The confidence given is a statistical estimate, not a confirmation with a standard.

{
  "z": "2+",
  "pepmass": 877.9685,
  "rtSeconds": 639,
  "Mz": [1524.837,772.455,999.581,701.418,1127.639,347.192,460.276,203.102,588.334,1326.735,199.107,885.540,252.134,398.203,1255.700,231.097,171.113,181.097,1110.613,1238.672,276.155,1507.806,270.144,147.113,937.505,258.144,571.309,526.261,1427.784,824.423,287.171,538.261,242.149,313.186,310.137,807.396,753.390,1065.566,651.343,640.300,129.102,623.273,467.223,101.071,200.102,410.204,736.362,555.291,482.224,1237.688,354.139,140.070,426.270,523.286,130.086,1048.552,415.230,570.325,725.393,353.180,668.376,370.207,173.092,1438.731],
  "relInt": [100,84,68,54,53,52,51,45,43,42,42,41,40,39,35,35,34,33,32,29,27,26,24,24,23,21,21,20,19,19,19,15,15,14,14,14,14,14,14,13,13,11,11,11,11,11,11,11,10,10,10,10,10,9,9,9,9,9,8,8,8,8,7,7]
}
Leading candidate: TEPTAQQNLALQLAEK 0.99
Chemical formula: C75H127N21O27
Precursor error: +0.8 ppm
Bonds covered: 14 of 15
Precursor neutral mass: 1753.922 Da
Residues the ladder does not order: T1-E2
Fragment matches:
m/z 1524.84: y14
m/z 772.46: y7
m/z 999.58: y9
m/z 701.42: y6
m/z 1127.64: y10
m/z 347.19: y3
m/z 460.28: y4
m/z 203.10: a2
m/z 588.33: y5
m/z 1326.74: y12
m/z 199.11: int(PT)
m/z 885.54: y8
m/z 252.13: int(PTA-H2O)
m/z 398.20: int(PTAQ)
m/z 1255.70: y11
m/z 231.10: b2
m/z 171.11: int(PT-CO)
m/z 181.10: int(PT-H2O)
m/z 1110.61: y10-NH3
m/z 1238.67: y11-NH3
m/z 276.16: y2
m/z 1507.81: y14-NH3
m/z 270.14: int(PTA)
m/z 147.11: y1
m/z 258.14: y2-H2O
m/z 571.31: y5-NH3
m/z 526.26: int(PTAQQ)
m/z 1427.78: y13
m/z 242.15: int(LQ)
m/z 313.19: int(ALQ)
m/z 310.14: b3-H2O
m/z 640.30: int(PTAQQN)
m/z 129.10: y1-H2O
m/z 101.07: Imm-Q
m/z 200.10: int(AQ)
m/z 482.22: b5-H2O
m/z 1237.69: y11-H2O
m/z 426.27: int(LALQ)
m/z 130.09: y1-NH3
m/z 570.33: y5-H2O
m/z 173.09: int(TA)

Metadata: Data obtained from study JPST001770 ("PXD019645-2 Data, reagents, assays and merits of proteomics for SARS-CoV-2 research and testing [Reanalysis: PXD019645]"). The enzyme used for digestion was trypsin. Measured on Orbitrap Fusion Lumos.